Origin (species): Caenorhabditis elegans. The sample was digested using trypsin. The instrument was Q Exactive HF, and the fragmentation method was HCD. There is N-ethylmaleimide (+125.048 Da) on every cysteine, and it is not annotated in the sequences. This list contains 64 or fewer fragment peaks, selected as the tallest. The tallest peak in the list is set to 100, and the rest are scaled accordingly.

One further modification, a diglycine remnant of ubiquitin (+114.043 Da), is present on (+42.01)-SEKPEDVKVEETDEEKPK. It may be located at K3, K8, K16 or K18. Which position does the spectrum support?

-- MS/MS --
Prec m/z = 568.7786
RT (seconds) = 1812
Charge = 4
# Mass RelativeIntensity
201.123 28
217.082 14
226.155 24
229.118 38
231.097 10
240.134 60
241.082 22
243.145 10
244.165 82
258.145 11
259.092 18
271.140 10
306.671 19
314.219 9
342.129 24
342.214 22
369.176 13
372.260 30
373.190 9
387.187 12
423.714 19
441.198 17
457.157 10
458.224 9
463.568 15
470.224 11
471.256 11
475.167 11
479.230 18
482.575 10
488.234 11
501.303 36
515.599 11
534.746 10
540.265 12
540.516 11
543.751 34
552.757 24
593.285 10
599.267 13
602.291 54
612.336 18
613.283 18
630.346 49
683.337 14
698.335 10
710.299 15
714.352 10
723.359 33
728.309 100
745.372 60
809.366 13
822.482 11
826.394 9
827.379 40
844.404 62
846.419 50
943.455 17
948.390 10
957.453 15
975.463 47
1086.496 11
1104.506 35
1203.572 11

The ion evidence from y11(2+) at 723.359, b6 at 728.309 and b7 at 827.379 matches a modified K8 and not a modification on K3. Localization to K8 is in line with y10(2+) at 602.291, y6 at 745.372 and y7 at 846.419; localization to K16 is not. Evidence: y2 at 244.165, y10(2+) at 602.291 and y6 at 745.372. Fits K8. Does not fit K18. The modification lies on K8, hence (+42.01)-SEKPEDVK(+114.04)VEETDEEKPK.

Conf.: 0.99
Ions assigned: {"b6": 728.309, "y2": 244.165, "y6": 745.372, "int(EK-H2O)": 240.134, "y10(2+)": 602.291, "y7": 846.419, "y5": 630.346, "y8": 975.463, "b7": 827.379, "int(VE)": 229.118, "y4": 501.303, "y9": 1104.506, "y9-H2O(2+)": 543.751, "y11(2+)": 723.359, "y3": 372.260, "int(VE-CO)": 201.123, "y2-H2O": 226.155, "y9(2+)": 552.757, "int(PED)": 342.129, "int(VK(+114.04))": 342.214, "b2-H2O": 241.082, "y7(2+)": 423.714, "y5-H2O(2+)": 306.671, "y5-H2O": 612.336, "b2": 259.092, "y8-H2O(2+)": 479.230, "b5": 613.283, "int(PEDV)": 441.198, "y15(2+)": 943.455, "y8-H2O": 957.453, "b6-H2O": 710.299, "int(TD)": 217.082, "int(PEDVK(+114.04))": 683.337, "b7-H2O": 809.366, "b3-H2O": 369.176, "b3": 387.187, "y9-H2O": 1086.496, "y10": 1203.572, "int(EETD)": 475.167, "y8(2+)": 488.234, "int(KPED)": 470.224, "int(EK)": 258.145, "int(K(+114.04)VE)": 471.256, "y12(3+)": 515.599, "y10-H2O(2+)": 593.285, "y11-H2O(2+)": 714.352, "a2": 231.097, "y11(3+)": 482.575, "y6(2+)": 373.190, "int(VK(+114.04)-CO)": 314.219}